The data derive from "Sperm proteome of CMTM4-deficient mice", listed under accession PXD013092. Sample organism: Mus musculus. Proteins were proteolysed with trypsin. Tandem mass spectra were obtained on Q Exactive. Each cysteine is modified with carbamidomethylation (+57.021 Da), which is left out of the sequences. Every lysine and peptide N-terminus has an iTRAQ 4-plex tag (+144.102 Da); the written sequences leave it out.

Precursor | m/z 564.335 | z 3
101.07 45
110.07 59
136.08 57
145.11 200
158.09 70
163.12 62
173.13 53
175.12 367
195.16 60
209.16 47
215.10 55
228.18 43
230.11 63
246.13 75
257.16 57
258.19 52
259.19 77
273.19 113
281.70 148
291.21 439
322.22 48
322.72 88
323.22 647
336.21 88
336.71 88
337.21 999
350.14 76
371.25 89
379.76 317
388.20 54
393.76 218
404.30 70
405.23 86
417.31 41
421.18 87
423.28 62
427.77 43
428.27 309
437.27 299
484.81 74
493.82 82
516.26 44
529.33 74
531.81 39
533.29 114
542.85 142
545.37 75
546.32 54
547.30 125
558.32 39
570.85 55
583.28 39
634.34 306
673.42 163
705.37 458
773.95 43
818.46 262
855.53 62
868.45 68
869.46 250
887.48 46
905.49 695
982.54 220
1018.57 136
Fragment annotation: 101.07 = immonium Q, 145.11 = whole tag, 158.09 = y1-NH3, 175.12 = y1, 209.16 = b1++, 230.11 = int TQ, 257.16 = y2-NH3, 273.19 = b2++, 337.21 = b3++, 388.20 = y3-NH3, 393.76 = b4++, 405.23 = y3, 417.31 = b1, 428.27 = b5-H2O++, 437.27 = b5++, 484.81 = b6-H2O++, 493.82 = b6++, 516.26 = y4-NH3, 529.33 = b7++, 533.29 = y4, 545.37 = b2, 570.85 = b8-H2O++, 634.34 = y5, 673.42 = b3, 705.37 = y6, 818.46 = y7, 855.53 = b5-H2O, 887.48 = y8-H2O, 905.49 = y8, 1018.57 = y9
ID: KQQISLATQMVR - very strong
PTMs: only the fixed ones
Formula: C67[13C]6H131N21[15N]2O20S
Calculated monoisotopic mass: 1689.9803 Da
Explained intensity: 59%
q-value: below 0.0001
From protein: T-complex protein 1 subunit epsilon (Cct5, P80316)
Location: 514-525
Residues the ladder does not order: M10-V11